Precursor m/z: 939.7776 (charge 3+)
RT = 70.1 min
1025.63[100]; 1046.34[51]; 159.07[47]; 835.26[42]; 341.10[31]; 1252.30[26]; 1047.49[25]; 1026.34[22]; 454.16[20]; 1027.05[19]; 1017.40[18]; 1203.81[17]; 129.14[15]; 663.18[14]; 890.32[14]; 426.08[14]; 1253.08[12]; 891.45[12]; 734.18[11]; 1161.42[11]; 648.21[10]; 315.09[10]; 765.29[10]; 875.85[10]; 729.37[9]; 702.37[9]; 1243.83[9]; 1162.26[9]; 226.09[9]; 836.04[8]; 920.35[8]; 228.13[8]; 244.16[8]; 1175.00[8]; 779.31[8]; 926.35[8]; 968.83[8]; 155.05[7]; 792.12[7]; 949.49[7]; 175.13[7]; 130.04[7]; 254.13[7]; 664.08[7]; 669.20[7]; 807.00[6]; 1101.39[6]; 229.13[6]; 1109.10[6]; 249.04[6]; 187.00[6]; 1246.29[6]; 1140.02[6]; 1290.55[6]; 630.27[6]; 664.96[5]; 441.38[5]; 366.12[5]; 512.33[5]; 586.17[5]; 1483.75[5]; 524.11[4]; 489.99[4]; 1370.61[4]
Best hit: AGWPGADIPNASYDLKDPSQAPNYNR (0.99)
Molecular formula: C124H181N35O41
Theoretical neutral mass: 2816.3154 Da
Explained intensity: 51%
Bond coverage: 12 of 25
Neutral mass: 2816.311 Da
Residues the ladder does not order: A1-G2, G5-I8, P9-N10, A11-L15, S19-Q20, P22-N25
Ions assigned:
mz,ion
175.13,y1
663.18,y5
734.18,y6
949.49,y8
1046.34,y9
1161.42,y10
920.35,y16(2+)
1025.63,y18(2+)
1203.81,y22(2+)
1252.30,y23(2+)
835.26,y23(3+)
129.14,b2
315.09,b3
765.29,b15(2+)
875.85,y15-NH3(2+) or y15-H2O(2+)
159.07,immonium W
664.08,y5+i
1047.49,y9+i
1162.26,y10+i

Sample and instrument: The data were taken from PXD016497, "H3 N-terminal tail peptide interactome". The sample was obtained from Xenopus laevis. Sample details: material: egg extract; extract: biotinylated H3.3 N-terminal tail peptide pull-down, streptavidin beads. Cleavage enzyme: trypsin. Mass spectrometer: Orbitrap Fusion. Fragmentation method: HCD. Expect fragment mass errors of up to 0.5 m/z.